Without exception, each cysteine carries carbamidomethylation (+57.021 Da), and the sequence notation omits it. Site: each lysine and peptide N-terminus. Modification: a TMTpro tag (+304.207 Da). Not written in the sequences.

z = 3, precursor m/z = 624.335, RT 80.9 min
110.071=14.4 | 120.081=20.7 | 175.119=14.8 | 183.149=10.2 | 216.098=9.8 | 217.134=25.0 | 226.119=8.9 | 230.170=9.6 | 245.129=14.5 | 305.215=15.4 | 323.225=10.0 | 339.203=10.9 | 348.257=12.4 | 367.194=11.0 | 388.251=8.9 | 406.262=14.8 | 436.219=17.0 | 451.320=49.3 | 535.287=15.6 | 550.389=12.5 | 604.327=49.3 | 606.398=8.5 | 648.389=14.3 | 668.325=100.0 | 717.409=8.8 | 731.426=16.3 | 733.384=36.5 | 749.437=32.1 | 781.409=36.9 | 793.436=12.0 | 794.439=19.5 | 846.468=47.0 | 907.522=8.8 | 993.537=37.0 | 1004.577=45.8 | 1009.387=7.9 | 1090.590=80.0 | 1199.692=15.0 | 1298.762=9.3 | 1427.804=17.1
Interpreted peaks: 120.081 imm. F, 175.119 y1, 216.098 internal TN, 217.134 internal PF-CO, 245.129 internal PF, 305.215 tag ion, 367.194 y6++, 406.262 b1, 535.287 b2-H2O, 604.327 b3-CH4SO, 668.325 b3, 717.409 b4-CH4SO, 733.384 y6, 781.409 b4, 846.468 y7, 993.537 y8, 1090.590 y9
Shortlist:
1. TM(+15.99)DLPFLETNTLR, probability 99%
Elemental formula: C76[13C]7H136N18[15N]2O26S; Theoretical neutral mass: 1869.9831 Da; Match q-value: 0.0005; Neutral mass: 1869.983 Da

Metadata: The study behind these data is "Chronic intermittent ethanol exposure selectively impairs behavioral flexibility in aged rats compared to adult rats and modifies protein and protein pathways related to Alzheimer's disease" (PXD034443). Sample: Rattus norvegicus. Sample conditions: material: hippocampus; time: aged (70 weeks old at start); tmt mix: ethanol gavage and water gavage rats; fraction: 1. Proteolysis was carried out with trypsin. Spectra were acquired on Q Exactive HF.